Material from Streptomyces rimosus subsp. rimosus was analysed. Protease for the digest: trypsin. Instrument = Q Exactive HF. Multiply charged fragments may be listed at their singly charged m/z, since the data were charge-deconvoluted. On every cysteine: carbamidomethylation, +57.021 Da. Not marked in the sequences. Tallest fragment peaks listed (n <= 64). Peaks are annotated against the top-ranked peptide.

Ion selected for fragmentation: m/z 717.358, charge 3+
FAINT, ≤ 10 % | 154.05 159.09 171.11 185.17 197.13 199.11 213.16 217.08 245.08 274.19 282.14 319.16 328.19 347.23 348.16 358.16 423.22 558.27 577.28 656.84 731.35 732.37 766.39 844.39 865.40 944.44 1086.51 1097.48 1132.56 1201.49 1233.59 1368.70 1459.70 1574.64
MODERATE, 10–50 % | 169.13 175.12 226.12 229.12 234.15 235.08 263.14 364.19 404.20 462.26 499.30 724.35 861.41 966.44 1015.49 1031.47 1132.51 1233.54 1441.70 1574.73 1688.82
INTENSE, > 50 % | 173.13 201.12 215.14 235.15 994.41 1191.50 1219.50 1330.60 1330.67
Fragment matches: 234.15 (y2), 347.23 (y3), 462.26 (y4), 577.28 (y5), 724.35 (y6), 861.41 (y7), 1132.56 (y10), 1330.67 (y12), 1459.70 (y13), 1574.73 (y14), 201.12 (b2), 364.19 (b3), 1688.82 (b15), 844.39 (y7-NH3), 558.27 (y10-NH3²⁺), 1441.70 (y13-H2O), 173.13 (a2), 328.19 (int(VLD)), 358.16 (int(LDE))
Plausible peptides:
1. TVYVLDEPTTGLHFDDISK (99%)
Modified residues: none | Elemental formula: C97H148N22O33 | Calculated monoisotopic mass: 2149.0579 Da | Intensity explained: 35% | Source protein: UvrABC system protein A (uvrA4, A0ABY3Z8P0) | Protein positions: 916-934 | Organism: Streptomyces rimosus | Observed mass: 2149.052 Da | Order not shown by the fragments: T1-V2, V4-L5, P8-T9, T10-L12, S18-K19